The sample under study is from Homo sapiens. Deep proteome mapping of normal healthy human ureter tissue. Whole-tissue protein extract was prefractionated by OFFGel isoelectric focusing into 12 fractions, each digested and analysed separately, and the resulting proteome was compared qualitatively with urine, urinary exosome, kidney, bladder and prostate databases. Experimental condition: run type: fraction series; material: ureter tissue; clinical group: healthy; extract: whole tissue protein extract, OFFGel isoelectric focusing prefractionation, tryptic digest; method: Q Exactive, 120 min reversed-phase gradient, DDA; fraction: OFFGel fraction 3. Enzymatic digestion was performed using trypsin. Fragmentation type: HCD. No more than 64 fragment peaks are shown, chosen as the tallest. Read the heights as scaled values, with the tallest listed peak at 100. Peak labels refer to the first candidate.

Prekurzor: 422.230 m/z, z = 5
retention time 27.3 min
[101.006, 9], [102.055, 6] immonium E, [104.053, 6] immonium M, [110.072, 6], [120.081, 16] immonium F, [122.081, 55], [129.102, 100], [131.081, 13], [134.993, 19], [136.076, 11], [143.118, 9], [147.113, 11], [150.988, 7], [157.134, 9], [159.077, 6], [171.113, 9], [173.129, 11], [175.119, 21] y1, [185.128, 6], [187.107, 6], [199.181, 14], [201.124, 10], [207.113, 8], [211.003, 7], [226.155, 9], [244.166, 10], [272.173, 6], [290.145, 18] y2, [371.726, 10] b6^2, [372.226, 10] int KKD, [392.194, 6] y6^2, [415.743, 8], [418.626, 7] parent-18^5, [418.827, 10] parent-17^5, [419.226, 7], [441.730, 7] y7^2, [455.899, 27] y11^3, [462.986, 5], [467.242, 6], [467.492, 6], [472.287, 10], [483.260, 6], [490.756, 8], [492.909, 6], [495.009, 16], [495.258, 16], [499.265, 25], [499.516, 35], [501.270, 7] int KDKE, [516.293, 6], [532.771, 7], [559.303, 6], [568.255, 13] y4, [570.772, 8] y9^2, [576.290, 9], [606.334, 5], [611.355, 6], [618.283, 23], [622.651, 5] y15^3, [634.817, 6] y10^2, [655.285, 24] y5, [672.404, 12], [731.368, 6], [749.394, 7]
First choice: IKKDKEPKEEVKSFMDR
Posterior probability: 99%
Other contenders: none
PTMs: none | Elemental formula: C92H155N25O29S | Theoretical neutral mass: 2106.1143 Da | Measured neutral mass: 2106.114 Da | Order not fixed by the main ion series: I1-K2, K3-E6, F14-M15